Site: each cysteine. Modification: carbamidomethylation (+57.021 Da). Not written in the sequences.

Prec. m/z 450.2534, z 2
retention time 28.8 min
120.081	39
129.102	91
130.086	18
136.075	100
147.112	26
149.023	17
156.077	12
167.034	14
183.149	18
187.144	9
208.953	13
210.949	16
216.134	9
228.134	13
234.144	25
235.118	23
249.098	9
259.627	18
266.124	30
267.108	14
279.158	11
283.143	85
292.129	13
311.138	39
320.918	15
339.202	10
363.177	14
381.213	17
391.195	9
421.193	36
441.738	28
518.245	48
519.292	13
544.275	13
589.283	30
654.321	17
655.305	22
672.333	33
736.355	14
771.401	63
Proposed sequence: KVQYFSK
Confidence: confident, 99%
Modified residues: none; Molecular formula: C43H66N10O11; Calculated mass: 898.4913 Da; Precursor mass error: +1.1 ppm; Share of listed intensity explained: 65%; Bonds covered: 6 of 6; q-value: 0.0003; From protein: 60S acidic ribosomal protein P0 (RPP0, A0A1D8PQS0); Residues: 8-14; Precursor neutral mass: 898.492 Da; Order not shown by the fragments: none
What each peak is: 136.075 -> immonium Y, 129.102 -> y1-H2O, 283.143 -> int(YF-CO), 771.401 -> y6, 311.138 -> int(YF), 120.081 -> immonium F, 672.333 -> y5, 441.738 -> precursor-NH3^2, 147.112 -> y1, 234.144 -> y2, 655.305 -> y5-NH3, 130.086 -> y1-NH3, 654.321 -> y5-H2O, 381.213 -> y3, 544.275 -> y4, 228.134 -> int(VQ), 292.129 -> int(QY), 519.292 -> b4, 339.202 -> b3-NH3, 216.134 -> y2-H2O, 391.195 -> int(VQY)

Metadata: Taxonomy: Candida albicans. Sample details: strain: SC5314; material: biofilm-derived extracellular vesicles; medium: RPMI 1640 with HEPES; time: 48 h biofilm growth. enzyme=trypsin. Recorded on Q Exactive HF.